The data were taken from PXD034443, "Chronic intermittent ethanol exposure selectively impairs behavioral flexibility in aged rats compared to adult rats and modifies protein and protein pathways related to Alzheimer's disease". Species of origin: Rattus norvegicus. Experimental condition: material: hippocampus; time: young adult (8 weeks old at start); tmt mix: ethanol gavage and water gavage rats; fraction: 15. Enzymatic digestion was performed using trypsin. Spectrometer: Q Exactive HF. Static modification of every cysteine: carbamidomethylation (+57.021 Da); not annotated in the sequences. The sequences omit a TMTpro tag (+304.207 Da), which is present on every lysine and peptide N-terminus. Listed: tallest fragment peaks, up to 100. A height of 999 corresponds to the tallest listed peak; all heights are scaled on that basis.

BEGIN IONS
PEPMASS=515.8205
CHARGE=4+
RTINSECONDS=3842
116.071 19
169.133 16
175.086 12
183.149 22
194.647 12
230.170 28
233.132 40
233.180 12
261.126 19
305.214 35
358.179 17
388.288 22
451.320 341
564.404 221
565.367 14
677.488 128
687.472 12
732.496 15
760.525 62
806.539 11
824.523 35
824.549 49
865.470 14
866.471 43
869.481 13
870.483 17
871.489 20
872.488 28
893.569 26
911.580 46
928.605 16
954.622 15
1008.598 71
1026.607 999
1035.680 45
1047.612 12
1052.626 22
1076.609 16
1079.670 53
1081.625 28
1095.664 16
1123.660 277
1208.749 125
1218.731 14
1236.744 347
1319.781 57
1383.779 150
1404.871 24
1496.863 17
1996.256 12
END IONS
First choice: SKSDPIM[Oxidation]LLK 0.99
Chemical formula: C74[13C]21H165N15[15N]6O25S; Error: -0.2 ppm; Bonds covered: 8 of 9
Fragment assignments: {"1026.61": "b4", "1236.74": "b6", "451.32": "y1", "1123.66": "b5", "564.40": "y2", "1383.78": "b7", "677.49": "y3", "1208.75": "a6", "1008.60": "b4-H2O", "760.53": "y4-CH4SO", "1319.78": "b7-CH4SO", "824.55": "b2", "911.58": "b3", "233.13": "internal IM[Oxidation]-CO", "824.52": "y4", "305.21": "tag ion", "893.57": "b3-H2O", "261.13": "internal IM[Oxidation]", "1496.86": "b8", "358.18": "internal PIM[Oxidation]", "1095.66": "a5", "1218.73": "b6-H2O", "806.54": "b2-H2O"}